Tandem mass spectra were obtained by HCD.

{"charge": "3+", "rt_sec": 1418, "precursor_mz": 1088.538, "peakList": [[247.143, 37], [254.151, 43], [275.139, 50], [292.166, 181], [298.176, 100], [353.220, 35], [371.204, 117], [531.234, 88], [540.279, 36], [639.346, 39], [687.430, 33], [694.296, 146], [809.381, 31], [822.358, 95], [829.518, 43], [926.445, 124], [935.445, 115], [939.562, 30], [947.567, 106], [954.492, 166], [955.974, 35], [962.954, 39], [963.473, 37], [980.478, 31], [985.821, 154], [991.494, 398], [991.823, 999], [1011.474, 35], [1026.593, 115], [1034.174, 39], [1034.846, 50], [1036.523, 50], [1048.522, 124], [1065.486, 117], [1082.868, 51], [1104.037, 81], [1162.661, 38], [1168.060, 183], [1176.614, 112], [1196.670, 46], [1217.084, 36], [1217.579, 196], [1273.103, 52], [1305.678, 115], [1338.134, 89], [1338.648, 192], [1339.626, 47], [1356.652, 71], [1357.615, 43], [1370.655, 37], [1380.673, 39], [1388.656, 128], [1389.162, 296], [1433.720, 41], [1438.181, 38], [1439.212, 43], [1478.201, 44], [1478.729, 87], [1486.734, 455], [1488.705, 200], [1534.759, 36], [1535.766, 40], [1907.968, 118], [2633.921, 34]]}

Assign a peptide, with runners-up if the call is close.
YKPVTNQVEC[Carbamidomethyl]HPYLTQEKLIQYC[Carbamidomethyl]HSK
Estimated probability: 99%
Competing matches: none

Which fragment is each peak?
275.139  b2-NH3
292.166  b2
298.176  internal PVT
371.204  y3
531.234  y4
540.279  internal PVTNQ
639.346  internal PVTNQV
694.296  y5
822.358  y6
935.445  y7
954.492  y15 2+
1048.522  y8
1082.868  precursor-NH3 3+
1176.614  y9
1217.084  y19 2+
1305.678  y10
1338.134  y21 2+
1338.648  b11-H2O
1339.626  b11-NH3
1356.652  b11
1388.656  y22 2+
1389.162  y22 2+ isotope
1433.720  y11
1438.181  y23 2+
1478.201  y24-NH3 2+
1486.734  y24 2+
1534.759  y12
1535.766  y12 isotope
1907.968  y15

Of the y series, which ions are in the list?
y3, y4, y5, y6, y7, y8, y9, y10, y11, y12, y15, y19, y21, y22, y23 and y24.

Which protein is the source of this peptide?
Aldo-keto reductase family 1 member B10 (AKR1B10, O60218), residues 178 to 203; it is shared, with other genes numbering 1.